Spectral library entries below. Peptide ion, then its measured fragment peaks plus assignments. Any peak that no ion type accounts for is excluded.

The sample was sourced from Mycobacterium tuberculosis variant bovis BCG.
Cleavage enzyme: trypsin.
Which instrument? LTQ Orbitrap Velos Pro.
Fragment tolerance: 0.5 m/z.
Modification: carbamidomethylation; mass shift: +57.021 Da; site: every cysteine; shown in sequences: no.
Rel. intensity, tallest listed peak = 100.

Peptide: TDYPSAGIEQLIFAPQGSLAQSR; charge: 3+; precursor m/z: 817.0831
<pre>
380.1/7 "b3"
461.3/7 "y4"
472.4/40 "y9^2"
508.0/17 "y10^2"
574.4/6 "y5"
581.5/21 "y11^2"
588.6/9 "b11^2"
638.1/8 "y12^2"
644.8/18 "b12^2"
661.5/5 "y6"
685.5/8 "y13-H2O^2"
718.4/37 "y7"
753.9/25 "b14^2"
943.5/100 "y9"
944.5/29 "y9 isotope"
1014.6/27 "y10"
1030.6/11 "b20^2"
1035.8/48 "y20^2"
1161.6/15 "y11"
1162.7/10 "y11 isotope"
1175.6/14 "b11"
1288.6/19 "b12"
1289.7/15 "b12 isotope"
1435.8/11 "b13"
1506.7/20 "b14"
1507.8/12 "b14 isotope"
</pre>
Match confidence: very high

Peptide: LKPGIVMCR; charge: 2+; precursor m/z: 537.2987
<pre>
242.2/16 "b2"
416.9/39 "y7^2"
480.7/2 "y8^2"
528.4/8 "p-H2O^2"
565.3/5 "y4"
566.3/1 "y4 isotope"
735.4/2 "y6"
832.5/100 "y7"
833.4/35 "y7 isotope"
</pre>
Match confidence: very high

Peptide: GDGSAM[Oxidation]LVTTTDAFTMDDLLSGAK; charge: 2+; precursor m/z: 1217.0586
<pre>
535.3/3 "b6"
588.4/6 "y6"
630.4/5 "b7-H2O"
703.5/7 "y7"
729.4/17 "b8-H2O"
747.4/12 "b8"
784.5/4 "y15-H2O^2"
818.4/11 "y8"
830.4/4 "b9-H2O"
848.4/6 "b9"
949.5/15 "y9 or b10"
1014.6/9 "y19-H2O^2"
1050.6/42 "y10 or b11"
1131.1/4 "y22^2"
1165.6/6 "b12"
1166.7/4 "b12 isotope"
1197.6/26 "y11"
1268.6/25 "y12"
1269.7/13 "y12 isotope"
1383.7/35 "y13"
1384.7/27 "y13 isotope"
1484.7/40 "y14"
1485.7/26 "y14 isotope"
1585.7/35 "y15"
1586.8/26 "y15 isotope"
1668.9/4 "y16-H2O"
1686.8/100 "y16"
1687.9/79 "y16 isotope"
1730.8/4 "b17"
1785.8/19 "y17"
1786.9/19 "y17 isotope"
1898.9/6 "y18"
1899.9/9 "y18 isotope"
</pre>
Match confidence: very high